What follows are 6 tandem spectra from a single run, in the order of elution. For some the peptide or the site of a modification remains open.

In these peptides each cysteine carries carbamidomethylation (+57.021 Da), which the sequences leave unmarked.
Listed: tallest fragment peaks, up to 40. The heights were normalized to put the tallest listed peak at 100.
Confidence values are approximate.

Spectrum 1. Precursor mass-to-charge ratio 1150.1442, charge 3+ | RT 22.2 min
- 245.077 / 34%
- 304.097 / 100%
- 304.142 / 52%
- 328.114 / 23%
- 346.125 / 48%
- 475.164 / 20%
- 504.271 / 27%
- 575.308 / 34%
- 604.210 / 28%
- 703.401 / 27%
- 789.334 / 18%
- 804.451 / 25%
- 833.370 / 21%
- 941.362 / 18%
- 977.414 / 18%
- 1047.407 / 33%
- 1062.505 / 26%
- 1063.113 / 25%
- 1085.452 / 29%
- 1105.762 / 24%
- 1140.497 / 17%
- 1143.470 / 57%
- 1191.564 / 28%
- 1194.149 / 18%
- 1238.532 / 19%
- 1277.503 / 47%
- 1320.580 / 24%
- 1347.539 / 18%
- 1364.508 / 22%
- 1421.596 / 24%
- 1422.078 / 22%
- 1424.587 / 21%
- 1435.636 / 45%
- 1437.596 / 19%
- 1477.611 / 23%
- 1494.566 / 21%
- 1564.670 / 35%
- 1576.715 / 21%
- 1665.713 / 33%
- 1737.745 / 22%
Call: no peptide assigned
Observed mass: 3447.411 Da

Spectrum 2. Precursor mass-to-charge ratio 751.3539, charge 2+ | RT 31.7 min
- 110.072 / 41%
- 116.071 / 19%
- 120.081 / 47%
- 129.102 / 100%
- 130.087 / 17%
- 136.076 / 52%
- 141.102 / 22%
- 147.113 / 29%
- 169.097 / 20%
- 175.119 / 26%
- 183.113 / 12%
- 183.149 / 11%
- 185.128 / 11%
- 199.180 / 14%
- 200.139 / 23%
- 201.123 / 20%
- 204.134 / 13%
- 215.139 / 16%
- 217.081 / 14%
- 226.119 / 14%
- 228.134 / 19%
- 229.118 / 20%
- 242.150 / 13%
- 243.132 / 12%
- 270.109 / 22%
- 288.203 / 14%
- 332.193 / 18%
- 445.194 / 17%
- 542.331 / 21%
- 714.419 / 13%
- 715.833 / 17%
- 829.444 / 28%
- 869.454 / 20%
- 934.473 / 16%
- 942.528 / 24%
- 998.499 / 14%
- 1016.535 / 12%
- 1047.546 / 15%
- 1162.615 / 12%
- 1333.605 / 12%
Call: no confident match
Observed mass: 1500.693 Da

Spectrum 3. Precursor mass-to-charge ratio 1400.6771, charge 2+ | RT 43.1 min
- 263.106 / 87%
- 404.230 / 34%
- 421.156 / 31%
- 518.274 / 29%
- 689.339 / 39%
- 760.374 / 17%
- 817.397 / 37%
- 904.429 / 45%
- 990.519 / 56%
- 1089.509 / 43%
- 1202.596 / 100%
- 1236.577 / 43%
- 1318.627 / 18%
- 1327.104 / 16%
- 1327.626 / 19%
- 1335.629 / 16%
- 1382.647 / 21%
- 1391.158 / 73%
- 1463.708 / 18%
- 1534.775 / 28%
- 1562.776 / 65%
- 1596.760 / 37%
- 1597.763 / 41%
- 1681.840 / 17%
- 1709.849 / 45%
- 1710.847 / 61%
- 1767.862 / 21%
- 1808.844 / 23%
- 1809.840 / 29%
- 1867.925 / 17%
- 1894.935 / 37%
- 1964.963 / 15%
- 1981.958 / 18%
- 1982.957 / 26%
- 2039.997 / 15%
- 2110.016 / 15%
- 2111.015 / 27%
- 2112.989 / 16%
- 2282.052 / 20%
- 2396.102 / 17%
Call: unassigned
Observed mass: 2799.340 Da
Seems to contain ions of: SGPFGQIFRPDNFVFGQSGAGNNWAK/2 at m/z 1399.68, with y3 at 404.230 | y4 at 518.274 | y6 at 689.339 | y7 at 760.374 | y8 at 817.397 | y9 at 904.429 | b9 at 990.519 | y11 at 1089.509 | b11 at 1202.596 | y12 at 1236.577 | b13 at 1463.708 | b14 at 1562.776 | y15 at 1596.760 | b15 at 1709.849 | y17 at 1808.844 | b17 at 1894.935 | b18 at 1981.958 | b20 at 2110.016

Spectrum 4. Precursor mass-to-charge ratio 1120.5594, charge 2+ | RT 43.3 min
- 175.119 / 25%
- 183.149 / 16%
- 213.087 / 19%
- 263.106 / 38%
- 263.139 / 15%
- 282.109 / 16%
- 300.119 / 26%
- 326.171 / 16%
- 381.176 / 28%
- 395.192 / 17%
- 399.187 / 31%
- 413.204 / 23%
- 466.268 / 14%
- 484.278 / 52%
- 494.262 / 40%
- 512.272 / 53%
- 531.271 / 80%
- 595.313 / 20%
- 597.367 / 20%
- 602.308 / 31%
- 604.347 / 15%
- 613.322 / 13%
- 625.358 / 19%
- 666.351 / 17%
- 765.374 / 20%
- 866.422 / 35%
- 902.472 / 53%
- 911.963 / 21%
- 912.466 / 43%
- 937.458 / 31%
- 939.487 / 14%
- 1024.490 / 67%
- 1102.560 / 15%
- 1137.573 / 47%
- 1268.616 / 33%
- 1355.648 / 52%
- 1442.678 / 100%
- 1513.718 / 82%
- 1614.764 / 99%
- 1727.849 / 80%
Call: not identified
Observed mass: 2239.104 Da
Seems to contain ions of: LPDSVLTASSMLSATYAPGMAR/2 at m/z 1120.06, with y1 at 175.119 | b3 at 326.171 | b4 at 413.204 | b5 at 512.272 | y5 at 531.271 | y6 at 602.308 | b6 at 625.358 | y7 at 765.374 | y8 at 866.422 | y9 at 937.458 | y10 at 1024.490 | y11 at 1137.573 | y12 at 1268.616 | y13 at 1355.648 | y14 at 1442.678 | y15 at 1513.718 | y16 at 1614.764 | y17 at 1727.849

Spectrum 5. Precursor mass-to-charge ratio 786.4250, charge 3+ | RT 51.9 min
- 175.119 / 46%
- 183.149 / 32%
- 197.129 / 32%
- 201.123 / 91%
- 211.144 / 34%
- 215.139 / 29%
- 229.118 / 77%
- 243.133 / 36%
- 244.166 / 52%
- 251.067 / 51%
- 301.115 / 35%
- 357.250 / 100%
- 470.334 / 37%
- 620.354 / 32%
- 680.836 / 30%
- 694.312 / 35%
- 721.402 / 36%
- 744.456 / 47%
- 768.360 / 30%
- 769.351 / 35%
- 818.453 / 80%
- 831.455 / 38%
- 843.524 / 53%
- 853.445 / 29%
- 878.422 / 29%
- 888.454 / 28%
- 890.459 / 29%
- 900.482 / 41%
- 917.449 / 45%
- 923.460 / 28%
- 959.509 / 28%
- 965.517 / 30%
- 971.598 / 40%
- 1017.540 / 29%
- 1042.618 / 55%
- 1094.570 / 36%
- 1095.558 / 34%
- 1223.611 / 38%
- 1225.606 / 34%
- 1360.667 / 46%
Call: IAVGALSGFIGGIIGNPADM(+15.99)VNVR, probability 45%; or something unlisted, probability 55%
Observed mass: 2356.253 Da
What each peak is: y1 at 175.119 | y8 at 917.449

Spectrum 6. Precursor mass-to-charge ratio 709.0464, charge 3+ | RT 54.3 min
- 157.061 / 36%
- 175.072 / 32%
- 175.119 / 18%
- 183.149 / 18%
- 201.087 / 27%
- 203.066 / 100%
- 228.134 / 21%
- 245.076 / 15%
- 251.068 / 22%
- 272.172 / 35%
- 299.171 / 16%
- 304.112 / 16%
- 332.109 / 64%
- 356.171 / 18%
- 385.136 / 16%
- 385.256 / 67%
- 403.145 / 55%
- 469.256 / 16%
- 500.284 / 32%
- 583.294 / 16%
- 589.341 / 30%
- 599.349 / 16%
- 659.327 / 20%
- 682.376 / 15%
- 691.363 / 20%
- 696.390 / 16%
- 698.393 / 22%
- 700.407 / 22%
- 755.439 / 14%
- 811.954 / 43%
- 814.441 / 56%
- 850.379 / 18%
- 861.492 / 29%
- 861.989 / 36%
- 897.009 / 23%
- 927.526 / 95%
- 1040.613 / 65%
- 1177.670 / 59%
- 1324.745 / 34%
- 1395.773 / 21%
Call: no peptide assigned
Observed mass: 2124.117 Da

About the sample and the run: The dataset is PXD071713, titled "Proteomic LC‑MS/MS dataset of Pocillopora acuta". Organism: Pocillopora acuta. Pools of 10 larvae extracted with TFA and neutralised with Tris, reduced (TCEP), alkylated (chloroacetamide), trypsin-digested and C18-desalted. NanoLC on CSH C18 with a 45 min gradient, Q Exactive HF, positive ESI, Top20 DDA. Sample conditions: material: whole larvae (pool of 10); time: planula larva. The protease here was trypsin. Setup: Q Exactive HF, HCD.